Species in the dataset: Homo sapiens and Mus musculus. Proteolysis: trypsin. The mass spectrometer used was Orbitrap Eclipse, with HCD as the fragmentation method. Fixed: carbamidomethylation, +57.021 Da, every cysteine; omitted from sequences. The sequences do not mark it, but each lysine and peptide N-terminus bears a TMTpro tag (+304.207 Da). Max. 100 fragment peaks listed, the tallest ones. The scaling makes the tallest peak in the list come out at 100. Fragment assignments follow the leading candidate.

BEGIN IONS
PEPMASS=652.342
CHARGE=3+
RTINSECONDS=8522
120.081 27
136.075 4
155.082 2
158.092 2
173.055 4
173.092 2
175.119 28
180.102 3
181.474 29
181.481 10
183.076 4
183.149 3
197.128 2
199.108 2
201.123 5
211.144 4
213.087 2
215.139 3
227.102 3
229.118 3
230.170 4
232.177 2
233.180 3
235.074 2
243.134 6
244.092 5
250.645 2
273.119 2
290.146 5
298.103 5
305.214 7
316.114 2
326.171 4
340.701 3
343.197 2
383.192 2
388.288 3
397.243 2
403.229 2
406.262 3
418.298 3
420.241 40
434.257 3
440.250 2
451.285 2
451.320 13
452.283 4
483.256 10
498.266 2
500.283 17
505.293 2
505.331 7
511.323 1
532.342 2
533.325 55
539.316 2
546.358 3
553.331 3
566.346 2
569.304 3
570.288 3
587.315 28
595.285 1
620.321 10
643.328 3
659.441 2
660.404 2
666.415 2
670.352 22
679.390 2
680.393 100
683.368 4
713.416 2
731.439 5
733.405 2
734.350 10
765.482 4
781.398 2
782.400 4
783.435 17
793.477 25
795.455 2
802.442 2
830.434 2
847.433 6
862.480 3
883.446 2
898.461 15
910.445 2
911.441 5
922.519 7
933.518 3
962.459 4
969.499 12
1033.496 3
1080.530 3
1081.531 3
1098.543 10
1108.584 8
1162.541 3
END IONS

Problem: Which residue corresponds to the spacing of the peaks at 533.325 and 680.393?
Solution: Spacing 147.068 -> phenylalanine (F), residue mass 147.068.

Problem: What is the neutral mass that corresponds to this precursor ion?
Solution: 1954.004 Da. Working: subtract the proton mass 1.00728 from the m/z, then multiply by 3.

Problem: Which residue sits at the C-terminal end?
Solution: Arginine, symbol R.

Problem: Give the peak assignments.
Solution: {"120.081": "imm. F", "158.092": "y1-NH3", "175.119": "y1", "183.149": "internal-PL-CO", "201.123": "internal-DL-CO", "211.144": "internal-PL", "215.139": "internal-IE-CO", "229.118": "internal-DL", "235.074": "internal-M[Oxidation]S", "243.134": "internal-IE", "250.645": "y4(2+)", "273.119": "y2-NH3", "290.146": "y2", "298.103": "internal-EAD-H2O", "305.214": "tag ion", "316.114": "internal-EAD", "326.171": "internal-PLD", "403.229": "y3", "420.241": "b1", "483.256": "y4-NH3", "500.283": "y4", "505.331": "a2", "533.325": "b2", "569.304": "y5-H2O", "570.288": "y5-NH3", "587.315": "y5", "670.352": "y6-CH4SO", "680.393": "b3", "734.350": "y6", "765.482": "a4", "783.435": "y7-CH4SO", "793.477": "b4", "847.433": "y7", "898.461": "y8-CH4SO", "922.519": "b5", "962.459": "y8", "969.499": "y9-CH4SO", "1033.496": "y9", "1098.543": "y10-CH4SO", "1108.584": "b7", "1162.541": "y10"}

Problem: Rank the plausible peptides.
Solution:
1. DLFIEADLM[Oxidation]SPLDR: 0.99